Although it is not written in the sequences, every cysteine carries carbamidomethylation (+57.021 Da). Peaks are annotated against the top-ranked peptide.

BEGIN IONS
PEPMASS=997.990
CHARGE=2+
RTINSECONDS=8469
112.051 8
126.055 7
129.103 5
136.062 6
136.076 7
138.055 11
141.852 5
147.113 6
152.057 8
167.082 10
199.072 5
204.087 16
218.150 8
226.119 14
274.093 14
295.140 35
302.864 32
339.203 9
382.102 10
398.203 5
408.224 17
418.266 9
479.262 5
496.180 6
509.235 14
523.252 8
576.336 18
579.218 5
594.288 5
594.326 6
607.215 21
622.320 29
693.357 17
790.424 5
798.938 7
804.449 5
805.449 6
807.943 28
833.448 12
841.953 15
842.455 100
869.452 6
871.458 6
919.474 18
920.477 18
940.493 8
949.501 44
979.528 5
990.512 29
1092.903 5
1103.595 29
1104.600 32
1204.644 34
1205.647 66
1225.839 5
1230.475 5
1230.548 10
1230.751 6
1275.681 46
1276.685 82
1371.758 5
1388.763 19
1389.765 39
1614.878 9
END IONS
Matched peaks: 129.103 = y1-H2O; 147.113 = y1; 218.150 = y2; 339.203 = internal PQL; 382.102 = b3; 418.266 = y4; 509.235 = b5-H3PO4; 576.336 = y6; 579.218 = a5; 607.215 = b5; 622.320 = b6-H3PO4; 693.357 = b7-H3PO4; 804.449 = y8; 841.953 = y17-H3PO4++; 919.474 = y9; 920.477 = y9 M+1; 990.512 = y10; 1103.595 = y11; 1104.600 = y11 M+1; 1204.644 = y12; 1275.681 = y13; 1388.763 = y14
Potential peptides: {"VDS(+79.97)PQLATLADEVSASLAK": 0.99}
PTMs: phosphorylation on S3
Molecular formula: C82H140N21O34P
Calculated mass: 1993.9609 Da
Share of listed intensity explained: 36%
Backbone bonds with an ion: 12 of 18
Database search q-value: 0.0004
Source protein: Microtubule-associated protein tau (MAPT, P10636)
Precursor neutral mass: 1993.965 Da
Cleavage: one end was not made by the enzyme

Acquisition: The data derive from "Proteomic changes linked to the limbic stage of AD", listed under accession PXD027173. The sample originates from Homo sapiens. Sample details: material: brain tissue, entorhinal cortex; clinical group: Alzheimer's disease (Braak stage III-IV); extract: Fe(III)-IMAC phosphopeptide enrichment. Digestion protease: trypsin. How were the spectra acquired? On Q Exactive HF, using HCD.